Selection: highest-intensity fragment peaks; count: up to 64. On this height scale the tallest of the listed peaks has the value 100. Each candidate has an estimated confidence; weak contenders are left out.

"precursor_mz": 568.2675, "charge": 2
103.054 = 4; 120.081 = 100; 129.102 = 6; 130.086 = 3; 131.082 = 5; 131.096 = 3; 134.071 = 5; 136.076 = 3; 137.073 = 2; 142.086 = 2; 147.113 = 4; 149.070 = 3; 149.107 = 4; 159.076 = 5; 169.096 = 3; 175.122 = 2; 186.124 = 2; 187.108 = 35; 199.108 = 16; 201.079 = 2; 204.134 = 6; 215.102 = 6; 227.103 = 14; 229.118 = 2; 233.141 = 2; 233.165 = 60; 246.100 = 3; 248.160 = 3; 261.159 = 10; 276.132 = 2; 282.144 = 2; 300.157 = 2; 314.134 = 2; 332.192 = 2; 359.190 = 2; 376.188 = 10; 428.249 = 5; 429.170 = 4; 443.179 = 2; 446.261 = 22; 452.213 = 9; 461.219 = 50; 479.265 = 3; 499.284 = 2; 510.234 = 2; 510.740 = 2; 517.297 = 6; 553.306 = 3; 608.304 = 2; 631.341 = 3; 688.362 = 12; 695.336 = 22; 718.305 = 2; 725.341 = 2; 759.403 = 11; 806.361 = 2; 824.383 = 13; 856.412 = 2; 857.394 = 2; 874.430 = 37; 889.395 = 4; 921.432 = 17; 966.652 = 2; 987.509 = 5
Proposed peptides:
  DVPESEFQGK 99%
PTMs: none | Theoretical neutral mass: 1134.5193 Da | Precursor mass error: +1.0 ppm | Explained intensity: 54% | Backbone bonds with an ion: 8 of 9 | Observed mass: 1134.520 Da | Residues the ladder does not order: D1-V2
Marked peaks: 147.11 y1, 204.13 y2, 332.19 y3, 479.27 y4, 608.30 y5, 695.34 y6, 824.38 y7, 921.43 y8, 461.22 y8^2+, 215.10 b2, 129.10 y1-H2O, 130.09 y1-NH3, 186.12 y2-H2O, 806.36 y7-H2O, 452.21 y8-H2O^2+, 187.11 a2, 199.11 int PE-CO, 227.10 int PE, 276.13 int FQ, 314.13 int PES, 443.18 int PESE, 718.31 int PESEFQ, 120.08 Imm-F
Another precursor seems to contribute: FLDAGNAPTTK/2 at m/z 567.79, with 248.16 y2, 261.16 b2, 376.19 b3, 446.26 y4, 517.30 y5, 631.34 y6, 688.36 y7, 759.40 y8, 874.43 y9, 987.51 y10

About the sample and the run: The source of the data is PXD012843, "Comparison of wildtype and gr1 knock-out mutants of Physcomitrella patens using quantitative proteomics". The biological source of the sample is Physcomitrium patens. Conditions of this sample: material: protonema; treatment: low light; mixed genotypes: wild type background (plastid roGFP2 sensor line) and gr1 knockout. Protease used: trypsin. The instrument in this experiment was Q Exactive; ions were fragmented by HCD.